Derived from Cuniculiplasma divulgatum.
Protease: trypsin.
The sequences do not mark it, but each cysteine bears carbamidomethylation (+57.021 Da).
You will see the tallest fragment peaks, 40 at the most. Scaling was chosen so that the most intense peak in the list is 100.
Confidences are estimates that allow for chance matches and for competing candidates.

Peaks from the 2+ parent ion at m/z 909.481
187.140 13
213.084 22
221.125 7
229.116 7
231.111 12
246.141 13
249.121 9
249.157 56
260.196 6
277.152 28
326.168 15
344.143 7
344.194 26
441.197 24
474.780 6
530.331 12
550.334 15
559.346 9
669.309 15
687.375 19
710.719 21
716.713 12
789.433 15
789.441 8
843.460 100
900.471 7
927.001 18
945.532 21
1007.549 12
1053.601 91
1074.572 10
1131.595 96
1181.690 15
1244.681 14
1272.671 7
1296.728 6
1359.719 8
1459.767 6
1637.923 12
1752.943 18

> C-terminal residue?
That is lysine (K).

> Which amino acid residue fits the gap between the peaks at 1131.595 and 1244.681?
The residue mass of leucine or isoleucine (L/I) is 113.084, which matches the gap of 113.086.

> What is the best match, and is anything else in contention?
FTLPDIGEGVTEGEIIK
ID confidence: firm

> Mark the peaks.
ion	m/z
y2	260.196
y5	559.346
y7	789.433
y9	945.532
y10	1074.572
y11	1131.595
y12	1244.681
y13	1359.719
b2	249.121
b6	687.375
b2-H2O	231.111
b3-H2O	344.194
a2	221.125
precursor-H2O²⁺	900.471